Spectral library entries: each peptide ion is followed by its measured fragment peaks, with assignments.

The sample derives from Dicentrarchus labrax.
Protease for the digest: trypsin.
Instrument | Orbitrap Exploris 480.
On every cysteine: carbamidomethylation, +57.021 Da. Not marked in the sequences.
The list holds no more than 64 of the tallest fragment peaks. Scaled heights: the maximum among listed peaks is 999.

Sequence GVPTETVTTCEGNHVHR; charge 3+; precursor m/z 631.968
• 129.102 ... 999 (a2)
• 130.050 ... 60
• 133.043 ... 52 (imm C(cam))
• 147.076 ... 159
• 157.097 ... 188 (b2)
• 157.134 ... 67
• 171.113 ... 467 (internal PT-CO)
• 173.129 ... 66 (internal TV-CO)
• 175.119 ... 404 (y1)
• 181.097 ... 170 (internal PT-H2O)
• 185.129 ... 67
• 199.108 ... 419 (internal PT)
• 201.124 ... 84 (internal TV)
• 203.103 ... 70 (internal TT)
• 213.088 ... 51 (internal TE-H2O)
• 231.098 ... 133 (internal TE)
• 234.109 ... 54
• 310.139 ... 228 (internal PTE-H2O)
• 312.180 ... 343 (y2)
• 314.131 ... 65
• 328.151 ... 147 (internal PTE)
• 332.146 ... 55 (internal TET)
• 360.190 ... 54 (y6(2+))
• 402.283 ... 51
• 411.186 ... 91
• 411.247 ... 176 (y3)
• 413.201 ... 67
• 429.200 ... 126 (internal PTET)
• 504.725 ... 80 (y8(2+))
• 510.257 ... 95
• 528.269 ... 57 (internal PTETV)
• 548.304 ... 115 (y4)
• 555.249 ... 167 (y9(2+))
• 573.933 ... 162
• 574.267 ... 221
• 579.938 ... 654 (y15(3+))
• 593.653 ... 54
• 597.267 ... 53
• 605.773 ... 515 (y10(2+))
• 643.305 ... 136
• 655.307 ... 270 (y11(2+))
• 662.349 ... 50 (y5)
• 696.827 ... 72 (y12-H2O(2+))
• 697.322 ... 72 (y12-NH3(2+))
• 705.831 ... 473 (y12(2+))
• 719.369 ... 220 (y6)
• 735.903 ... 47
• 752.847 ... 49
• 761.346 ... 165 (y13-H2O(2+))
• 762.339 ... 105
• 770.352 ... 551 (y13(2+))
• 811.875 ... 127 (y14-H2O(2+))
• 812.366 ... 134 (y14-NH3(2+))
• 820.875 ... 563 (y14(2+))
• 825.868 ... 168
• 848.412 ... 167 (y7)
• 854.469 ... 65
• 860.890 ... 71 (y15-NH3(2+))
• 869.404 ... 307 (y15(2+))
• 890.480 ... 64
• 1008.439 ... 247 (y8)
• 1109.485 ... 244 (y9)
• 1210.538 ... 433 (y10)
• 1309.606 ... 74 (y11)
Confidence: confident, 99%

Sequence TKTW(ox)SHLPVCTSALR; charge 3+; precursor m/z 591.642
• 129.102 ... 839
• 133.043 ... 40 (imm C(cam))
• 169.134 ... 196 (internal PV-CO)
• 175.119 ... 167 (y1)
• 185.129 ... 32 (internal AL)
• 197.129 ... 80 (internal PV)
• 212.140 ... 52 (b2-H2O)
• 223.155 ... 35 (internal HL-CO)
• 225.099 ... 70 (internal SH)
• 230.150 ... 195 (b2)
• 246.128 ... 51
• 251.151 ... 60 (internal HL)
• 304.126 ... 27
• 331.198 ... 43 (b3)
• 338.182 ... 56 (internal SHL)
• 355.071 ... 74
• 356.182 ... 35
• 357.158 ... 29 (internal PVC)
• 359.239 ... 31 (y3)
• 365.189 ... 66
• 370.179 ... 39 (b6-H2O(2+))
• 379.188 ... 60 (b6(2+))
• 391.154 ... 30
• 409.162 ... 39
• 421.730 ... 59
• 446.272 ... 83 (y4)
• 452.240 ... 230 (y8(2+))
• 500.226 ... 44
• 508.782 ... 32 (y9(2+))
• 510.210 ... 42
• 522.245 ... 39
• 528.220 ... 84 (internal TW(ox)SH)
• 547.322 ... 159 (y5)
• 573.325 ... 33
• 574.308 ... 49
• 577.311 ... 33 (y10(2+))
• 593.258 ... 47
• 613.310 ... 63
• 623.296 ... 31
• 635.808 ... 29
• 641.306 ... 111
• 649.807 ... 59
• 664.340 ... 41
• 665.342 ... 49
• 706.345 ... 28
• 707.351 ... 441 (y6)
• 712.859 ... 53 (y12-H2O(2+))
• 729.368 ... 37 (a6)
• 739.352 ... 67 (b6-H2O)
• 757.364 ... 129 (b6)
• 763.382 ... 34 (y13-H2O(2+))
• 770.384 ... 28
• 772.388 ... 124 (y13(2+))
• 806.419 ... 150 (y7)
• 826.371 ... 50
• 842.453 ... 47 (a7)
• 852.438 ... 50 (b7-H2O)
• 870.448 ... 95 (b7)
• 886.452 ... 27 (y8-NH3)
• 903.472 ... 999 (y8)
• 908.427 ... 28
• 1016.557 ... 112 (y9)
• 1153.619 ... 35 (y10)
• 1240.652 ... 35 (y11)
Confidence: fairly confident, 90%

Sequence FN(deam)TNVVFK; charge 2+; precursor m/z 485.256
• 120.081 ... 999 (imm F)
• 129.066 ... 15
• 129.102 ... 140 (y1-H2O)
• 130.086 ... 46 (y1-NH3)
• 131.118 ... 11
• 133.043 ... 30
• 136.076 ... 43
• 147.113 ... 83 (y1)
• 157.061 ... 21
• 159.092 ... 13
• 165.102 ... 28
• 171.077 ... 17
• 171.149 ... 14 (internal VV-CO)
• 173.128 ... 15
• 175.090 ... 15
• 175.119 ... 47
• 178.134 ... 29
• 183.149 ... 16
• 186.124 ... 11 (internal NV-CO)
• 199.144 ... 14 (internal VV)
• 201.123 ... 15
• 203.066 ... 11
• 214.118 ... 18 (internal NV)
• 216.098 ... 13 (internal TN)
• 217.098 ... 11
• 219.150 ... 13
• 225.099 ... 16
• 231.113 ... 11
• 237.124 ... 105
• 244.135 ... 13
• 244.165 ... 77
• 258.110 ... 11
• 263.103 ... 35 (b2)
• 288.202 ... 17
• 294.181 ... 98 (y2)
• 313.187 ... 16 (internal NVV)
• 315.166 ... 21 (internal TNV)
• 331.122 ... 32 (internal N(deam)TN)
• 362.170 ... 26
• 366.230 ... 14
• 393.250 ... 68 (y3)
• 402.200 ... 19
• 413.166 ... 18
• 414.234 ... 10 (internal TNVV)
• 430.194 ... 64 (internal N(deam)TNV)
• 492.318 ... 22 (y4)
• 501.266 ... 12
• 512.237 ... 13
• 529.262 ... 41
• 532.242 ... 13
• 598.365 ... 21
• 606.361 ... 36 (y5)
• 676.328 ... 15 (b6)
• 704.401 ... 26
• 707.413 ... 60 (y6)
• 711.454 ... 12
• 764.456 ... 15
• 765.465 ... 21
• 772.493 ... 13
• 787.402 ... 17
• 804.430 ... 17 (y7-H2O)
• 805.413 ... 17 (y7-NH3)
• 822.436 ... 241 (y7)
• 836.486 ... 16
Confidence: confident, 99%